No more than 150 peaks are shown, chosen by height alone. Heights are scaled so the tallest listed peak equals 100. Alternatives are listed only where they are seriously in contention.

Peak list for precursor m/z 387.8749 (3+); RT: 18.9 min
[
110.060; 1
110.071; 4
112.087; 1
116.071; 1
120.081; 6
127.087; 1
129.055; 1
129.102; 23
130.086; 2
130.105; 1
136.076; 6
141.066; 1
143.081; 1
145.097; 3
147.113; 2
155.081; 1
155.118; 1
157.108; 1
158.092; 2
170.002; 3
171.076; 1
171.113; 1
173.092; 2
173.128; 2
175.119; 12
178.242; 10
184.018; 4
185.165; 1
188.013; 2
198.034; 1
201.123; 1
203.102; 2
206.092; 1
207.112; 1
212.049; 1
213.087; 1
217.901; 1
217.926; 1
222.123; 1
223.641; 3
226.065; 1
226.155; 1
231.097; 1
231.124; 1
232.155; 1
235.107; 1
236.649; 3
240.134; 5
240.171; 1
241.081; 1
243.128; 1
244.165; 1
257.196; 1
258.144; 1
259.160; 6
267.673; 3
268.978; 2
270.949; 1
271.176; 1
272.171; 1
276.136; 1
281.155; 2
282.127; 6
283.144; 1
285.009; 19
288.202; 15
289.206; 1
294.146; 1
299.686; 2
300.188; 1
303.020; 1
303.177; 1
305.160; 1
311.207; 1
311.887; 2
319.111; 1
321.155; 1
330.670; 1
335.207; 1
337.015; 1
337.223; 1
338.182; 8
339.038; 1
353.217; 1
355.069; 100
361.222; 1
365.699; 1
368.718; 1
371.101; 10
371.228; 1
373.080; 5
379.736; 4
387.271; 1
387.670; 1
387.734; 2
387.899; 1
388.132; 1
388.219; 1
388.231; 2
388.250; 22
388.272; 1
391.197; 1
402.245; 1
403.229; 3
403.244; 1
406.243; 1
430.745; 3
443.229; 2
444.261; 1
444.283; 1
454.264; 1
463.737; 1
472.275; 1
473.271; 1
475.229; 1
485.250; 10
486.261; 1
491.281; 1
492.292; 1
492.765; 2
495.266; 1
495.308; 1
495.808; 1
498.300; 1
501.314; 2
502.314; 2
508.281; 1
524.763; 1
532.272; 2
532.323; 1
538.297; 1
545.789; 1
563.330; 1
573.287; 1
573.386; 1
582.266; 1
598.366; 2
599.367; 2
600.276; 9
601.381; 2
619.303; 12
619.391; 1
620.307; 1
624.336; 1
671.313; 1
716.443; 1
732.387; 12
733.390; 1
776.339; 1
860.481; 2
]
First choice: ATEKISEDLR (0.99)
Mass error: -0.7 ppm | Intensity explained: 20% | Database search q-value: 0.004 | Observed mass: 1160.603 Da | Residues the ladder does not order: none
Fragment assignments: 112.09 = imm(R-NH3) | 145.10 = a2 | 155.08 = b2-H2O | 157.11 = y1-H2O | 158.09 = y1-NH3 | 173.09 = b2 | 175.12 = y1 | 271.18 = y2-NH3 | 288.20 = y2 | 289.21 = y2 13C | 353.22 = EKI-H2O internal | 371.23 = EKI internal | 403.23 = y3 | 430.75 = y7++ | 472.28 = TEKI internal | 485.25 = b9-H2O++ | 486.26 = y8-H2O++ | 495.27 = y8++ | 532.27 = y4 | 545.79 = y9++ | 619.30 = y5 | 620.31 = y5 13C | 732.39 = y6 | 733.39 = y6 13C | 860.48 = y7

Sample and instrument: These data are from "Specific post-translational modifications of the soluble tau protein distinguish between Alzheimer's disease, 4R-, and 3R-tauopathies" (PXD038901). Origin (species): Homo sapiens. The sample: material: post mortem brain cortex. The digesting enzyme was trypsin. Spectra were recorded on Orbitrap Fusion Lumos using HCD fragmentation.